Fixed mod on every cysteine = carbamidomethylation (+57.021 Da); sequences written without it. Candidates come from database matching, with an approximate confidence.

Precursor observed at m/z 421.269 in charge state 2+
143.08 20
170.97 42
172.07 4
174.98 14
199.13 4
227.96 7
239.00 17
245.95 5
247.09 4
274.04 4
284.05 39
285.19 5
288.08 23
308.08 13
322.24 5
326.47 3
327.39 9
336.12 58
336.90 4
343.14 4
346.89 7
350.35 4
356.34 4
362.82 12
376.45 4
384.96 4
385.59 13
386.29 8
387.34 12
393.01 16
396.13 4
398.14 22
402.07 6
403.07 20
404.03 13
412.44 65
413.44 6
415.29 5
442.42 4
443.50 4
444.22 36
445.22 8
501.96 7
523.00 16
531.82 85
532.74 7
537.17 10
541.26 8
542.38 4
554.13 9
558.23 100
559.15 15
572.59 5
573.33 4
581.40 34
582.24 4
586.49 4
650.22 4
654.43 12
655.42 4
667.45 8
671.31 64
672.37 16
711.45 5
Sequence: GLINGVLR - 99%
PTMs: none; Molecular formula: C37H68N12O10; Calculated mass: 840.5181 Da; Intensity explained: 58%; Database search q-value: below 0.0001; Taxon: Escherichia coli; Residues the ladder does not order: G1-L2, G5-V6
Interpreted peaks: a2 (143.08), b2 (170.97), y1 (174.98), b3 (284.05), y2 (288.08), y6(2+) (336.12), b4 (398.14), prec-18(2+) (412.44), y4 (444.22), y4 13C (445.22), b6-17 (537.17), y5-17 (541.26), y5-17 13C (542.38), b6 (554.13), y5 (558.23), y5 13C (559.15), b7-17 (650.22), b7 (667.45), y6 (671.31), y6 13C (672.37)

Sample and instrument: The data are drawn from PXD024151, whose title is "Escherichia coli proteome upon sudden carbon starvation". The sample was obtained from Escherichia coli. Experimental condition: material: cells. The peptides result from digestion with trypsin. The peptide ions were fragmented by CID; the mass spectrometer was LTQ Orbitrap Elite. Low-resolution MS/MS; allow 0.5 m/z on fragment masses.